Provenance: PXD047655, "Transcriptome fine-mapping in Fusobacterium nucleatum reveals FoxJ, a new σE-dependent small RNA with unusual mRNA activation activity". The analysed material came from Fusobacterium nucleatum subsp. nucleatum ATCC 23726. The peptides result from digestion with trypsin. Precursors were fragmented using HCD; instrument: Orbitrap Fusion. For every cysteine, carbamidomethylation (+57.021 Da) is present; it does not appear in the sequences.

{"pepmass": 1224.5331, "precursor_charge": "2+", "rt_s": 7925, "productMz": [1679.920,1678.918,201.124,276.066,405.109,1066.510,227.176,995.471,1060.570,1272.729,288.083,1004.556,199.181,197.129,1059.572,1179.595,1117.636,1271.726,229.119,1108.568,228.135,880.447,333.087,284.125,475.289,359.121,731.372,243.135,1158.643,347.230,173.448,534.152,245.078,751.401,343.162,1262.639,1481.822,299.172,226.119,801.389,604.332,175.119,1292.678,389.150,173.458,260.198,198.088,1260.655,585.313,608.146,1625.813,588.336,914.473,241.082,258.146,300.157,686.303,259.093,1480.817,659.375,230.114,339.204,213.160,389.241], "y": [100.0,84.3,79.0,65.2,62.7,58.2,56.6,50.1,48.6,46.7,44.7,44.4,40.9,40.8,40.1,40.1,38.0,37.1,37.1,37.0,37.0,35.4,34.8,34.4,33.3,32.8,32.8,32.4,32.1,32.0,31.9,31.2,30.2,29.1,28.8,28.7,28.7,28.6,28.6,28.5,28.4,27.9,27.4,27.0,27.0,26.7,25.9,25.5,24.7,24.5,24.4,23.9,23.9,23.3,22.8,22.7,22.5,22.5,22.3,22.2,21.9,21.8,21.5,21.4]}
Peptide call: CDEEAAM[Oxidation]GFELLADEFEQSIK
Est. probability: 99%
Also possible: none found
Elemental formula: C104H158N24O40S2
Calculated mass: 2447.0509 Da
Share of listed intensity explained: 25%
From protein: R-phenyllactate dehydratase, medium subunit (fldB, D5RC20)
Taxon: Fusobacterium nucleatum
Precursor neutral mass: 2447.052 Da
Residues the ladder does not order: C1-D2, A5-M7, G8-E10, I20-K21
Labelled peaks: y(2) 260.198; y(3) 347.230; y(4) 475.289; y(5) 604.332; y(6) 751.401; y(7) 880.447; y(8) 995.471; y(9) 1066.510; y(10) 1179.595; y(11) 1292.678; y(14) 1625.813; b(2) 276.066; b(3) 405.109; b(4) 534.152; internal LAD 300.157